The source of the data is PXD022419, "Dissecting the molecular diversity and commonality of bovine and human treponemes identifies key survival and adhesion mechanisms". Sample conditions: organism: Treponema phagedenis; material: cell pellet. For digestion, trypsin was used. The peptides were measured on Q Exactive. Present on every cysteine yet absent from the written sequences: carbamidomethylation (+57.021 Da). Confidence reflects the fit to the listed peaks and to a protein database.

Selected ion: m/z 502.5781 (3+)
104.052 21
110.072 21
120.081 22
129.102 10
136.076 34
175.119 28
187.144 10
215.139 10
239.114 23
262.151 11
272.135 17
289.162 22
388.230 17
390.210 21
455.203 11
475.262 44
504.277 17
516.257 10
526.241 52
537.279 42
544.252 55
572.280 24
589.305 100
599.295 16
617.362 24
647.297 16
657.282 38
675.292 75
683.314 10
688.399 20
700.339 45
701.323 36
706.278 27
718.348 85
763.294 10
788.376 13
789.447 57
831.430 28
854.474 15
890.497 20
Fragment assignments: 104.052 [imm M] | 110.072 [imm H] | 120.081 [imm F] | 175.119 [y1] | 239.114 [b2] | 272.135 [y2-17] | 289.162 [y2] | 388.230 [y3] | 455.203 [b4-18] | 475.262 [y4] | 516.257 [a5] | 526.241 [b5-18] | 544.252 [b5] | 572.280 [y5-17] | 589.305 [y5] | 647.297 [a6] | 657.282 [b6-18] | 675.292 [b6] | 700.339 [y6-18] | 701.323 [y6-17] | 718.348 [y6] | 788.376 [b7] | 831.430 [y7]
Plausible peptides:
1. HTFSAMLENSVNR [99%]
Mods: none
Chemical formula: C63H100N20O21S
Error: +2.1 ppm
Bonds covered: 9 of 12
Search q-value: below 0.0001
From protein: AMP-binding enzyme (FUT82_16200, A0A0B7GZZ9)
Measured neutral mass: 1504.712 Da
Order taken from the database: H1-T2, F3-A5
Likely also present: LTTALELSR [z=2] - 215.139 [b2] | 262.151 [y2] | 504.277 [y4] | 617.362 [y5] | 688.399 [y6] | 789.447 [y7] | 890.497 [y8]